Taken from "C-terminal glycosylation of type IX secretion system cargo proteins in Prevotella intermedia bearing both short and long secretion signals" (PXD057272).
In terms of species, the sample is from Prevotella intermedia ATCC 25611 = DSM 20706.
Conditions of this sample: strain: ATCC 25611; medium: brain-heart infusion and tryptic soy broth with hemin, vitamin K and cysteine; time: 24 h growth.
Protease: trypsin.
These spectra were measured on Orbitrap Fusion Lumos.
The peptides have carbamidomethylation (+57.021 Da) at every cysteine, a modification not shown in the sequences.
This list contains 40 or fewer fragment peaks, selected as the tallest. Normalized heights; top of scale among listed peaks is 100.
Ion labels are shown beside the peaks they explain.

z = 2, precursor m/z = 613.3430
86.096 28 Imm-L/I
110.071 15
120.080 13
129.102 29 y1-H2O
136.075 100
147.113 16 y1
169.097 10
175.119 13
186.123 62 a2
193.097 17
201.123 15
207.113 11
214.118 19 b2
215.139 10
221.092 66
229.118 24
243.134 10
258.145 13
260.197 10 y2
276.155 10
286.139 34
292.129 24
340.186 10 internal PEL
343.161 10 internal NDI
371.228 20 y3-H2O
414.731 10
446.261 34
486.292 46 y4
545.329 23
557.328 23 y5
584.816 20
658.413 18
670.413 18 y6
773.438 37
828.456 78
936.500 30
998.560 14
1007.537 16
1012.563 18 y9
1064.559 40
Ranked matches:
  NVNDIIAPELK - 0.99
Backbone bonds with an ion: 6 of 10
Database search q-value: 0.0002
Taxon: Prevotella intermedia
Observed mass: 1224.671 Da
Order not shown by the fragments: N1-V2, N3-I5, P8-E9